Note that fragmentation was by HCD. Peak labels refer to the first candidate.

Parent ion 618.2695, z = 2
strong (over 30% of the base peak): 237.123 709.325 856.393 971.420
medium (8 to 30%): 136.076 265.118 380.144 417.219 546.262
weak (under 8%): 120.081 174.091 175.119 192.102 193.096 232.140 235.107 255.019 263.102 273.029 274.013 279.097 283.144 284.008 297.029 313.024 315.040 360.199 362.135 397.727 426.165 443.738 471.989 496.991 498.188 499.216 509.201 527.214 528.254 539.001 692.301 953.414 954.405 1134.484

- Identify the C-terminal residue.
  R = arginine.

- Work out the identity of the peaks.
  {"y(1) +R": 175.119, "y(2) +G": 232.140, "y(3) +Q": 360.199, "y(4) +G": 417.219, "y(5) +E": 546.262, "y(6) +Y": 709.325, "y(7) +F": 856.393, "y(8) +D": 971.420, "y(9) +Y": 1134.484, "b(2) +TY": 265.118, "b(3) +D": 380.144, "b(4) +F": 527.214, "y(5)-H2O": 528.254, "y(6)-NH3": 692.301, "y(8)-H2O": 953.414, "b(3)-H2O": 362.135, "b(4)-H2O": 509.201, "a(2)": 237.123, "a(4)": 499.216, "internal DF-CO": 235.107, "internal DF": 263.102, "internal YD": 279.097, "internal YDF": 426.165, "imm. F": 120.081, "imm. Y": 136.076}

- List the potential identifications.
  TYDFYEGQGR 99%

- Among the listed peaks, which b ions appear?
  b2, b3 and b4.

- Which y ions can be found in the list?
  y1, y2, y3, y4, y5, y6, y7, y8 and y9.

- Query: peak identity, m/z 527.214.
  The peak at m/z 527.214 is b(4): the first 4 residues (TYDF), charge 1+.

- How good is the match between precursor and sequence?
  Error in ppm: -0.8 (calculated m/z 618.2700).